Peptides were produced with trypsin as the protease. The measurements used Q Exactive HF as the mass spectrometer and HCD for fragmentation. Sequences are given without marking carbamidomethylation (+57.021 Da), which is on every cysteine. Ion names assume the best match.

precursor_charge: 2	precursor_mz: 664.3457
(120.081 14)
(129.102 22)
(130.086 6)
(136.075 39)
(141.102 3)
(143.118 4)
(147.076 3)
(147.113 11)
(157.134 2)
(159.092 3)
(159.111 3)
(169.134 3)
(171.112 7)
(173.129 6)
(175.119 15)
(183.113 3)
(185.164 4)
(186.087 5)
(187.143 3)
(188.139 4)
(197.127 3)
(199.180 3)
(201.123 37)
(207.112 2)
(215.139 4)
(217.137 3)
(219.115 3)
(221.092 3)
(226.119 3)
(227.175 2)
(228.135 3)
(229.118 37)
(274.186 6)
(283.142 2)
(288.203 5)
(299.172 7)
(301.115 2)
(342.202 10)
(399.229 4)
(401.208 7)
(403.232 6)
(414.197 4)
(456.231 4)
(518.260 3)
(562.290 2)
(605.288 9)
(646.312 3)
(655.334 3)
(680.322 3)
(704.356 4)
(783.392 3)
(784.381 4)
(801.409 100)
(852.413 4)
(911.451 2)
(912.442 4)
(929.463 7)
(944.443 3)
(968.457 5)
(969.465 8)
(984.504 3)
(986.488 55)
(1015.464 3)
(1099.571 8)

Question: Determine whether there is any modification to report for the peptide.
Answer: Yes, modified as follows: deamidation on N10.

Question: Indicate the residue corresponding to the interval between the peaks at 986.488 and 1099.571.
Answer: Observed difference: 113.083. Matching residue: leucine or isoleucine (L/I). Residue mass: 113.084.

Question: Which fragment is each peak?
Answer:
y1 +R: 175.119
y2 +I: 288.203
y3 +N[Deamidated]: 403.232
y4 +D: 518.260
y5 +S: 605.288
y6 +V: 704.356
y7 +P: 801.409
y7++: 401.208
y8 +Q: 929.463
y9 +G: 986.488
y10 +I: 1099.571
b2 +DL: 229.118
b3 +I: 342.202
y7-H2O: 783.392
y7-NH3: 784.381
y8-H2O: 911.451
y8-NH3: 912.442
y8-H2O++: 456.231
y9-NH3: 969.465
a2: 201.123
p-H2O++: 655.334
IG-CO internal: 143.118
PV-CO internal: 169.134
IG internal: 171.112
GQ internal: 186.087
PV internal: 197.127
LI-CO internal: 199.180
QP internal: 226.119
LI internal: 227.175
GQP internal: 283.142
IGQ internal: 299.172

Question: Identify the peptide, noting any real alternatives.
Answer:
1) DLIGQPVSDN[Deamidated]IR (secure)